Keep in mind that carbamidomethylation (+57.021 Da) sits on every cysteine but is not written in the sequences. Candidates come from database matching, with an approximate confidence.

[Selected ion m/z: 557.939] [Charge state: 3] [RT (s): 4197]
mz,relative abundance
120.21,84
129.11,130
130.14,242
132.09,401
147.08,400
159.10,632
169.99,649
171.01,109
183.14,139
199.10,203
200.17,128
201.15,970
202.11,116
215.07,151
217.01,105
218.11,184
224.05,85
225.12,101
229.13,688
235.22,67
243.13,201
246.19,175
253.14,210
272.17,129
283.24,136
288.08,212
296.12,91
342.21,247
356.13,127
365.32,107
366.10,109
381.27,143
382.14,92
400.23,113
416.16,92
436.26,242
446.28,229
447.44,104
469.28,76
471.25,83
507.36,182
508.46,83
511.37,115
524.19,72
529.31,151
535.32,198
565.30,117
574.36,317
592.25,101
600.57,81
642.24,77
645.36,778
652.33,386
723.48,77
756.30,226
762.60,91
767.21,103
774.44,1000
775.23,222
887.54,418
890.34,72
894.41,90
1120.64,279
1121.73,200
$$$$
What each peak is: 120.21 immonium F | 129.11 y1-H2O | 147.08 y1 | 159.10 immonium W | 183.14 y3 2+ | 201.15 y2-NH3 | 218.11 y2 | 272.17 a2 | 365.32 y3 | 436.26 y4 | 524.19 a4 | 565.30 y5 | 645.36 b11-H2O 2+ | 652.33 y6 | 894.41 y8 | 1120.64 y10 | 1121.73 y10 iso1
Call: WLDHPEELSEAFAK, 99%
PTMs: none
Formula: C77H110N18O24
Explained intensity: 35%
Bond coverage: 8 of 13
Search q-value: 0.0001
Protein: Catalase-peroxidase 2 (katG2, A0QXX7)
Taxon: Mycolicibacterium smegmatis
Order not fixed by the main ion series: W1-H4, P5-E6, E7-L8

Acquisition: The sample is from Mycolicibacterium smegmatis. Conditions of this sample: material: whole cells; medium: Middlebrook 7H9; time: mid-exponential phase (OD600 0.8); genotype: nagA deletion mutant. The digestion used trypsin. The peptides were measured on Orbitrap Fusion. Fragments were measured at unit resolution, so match them within 0.5 m/z.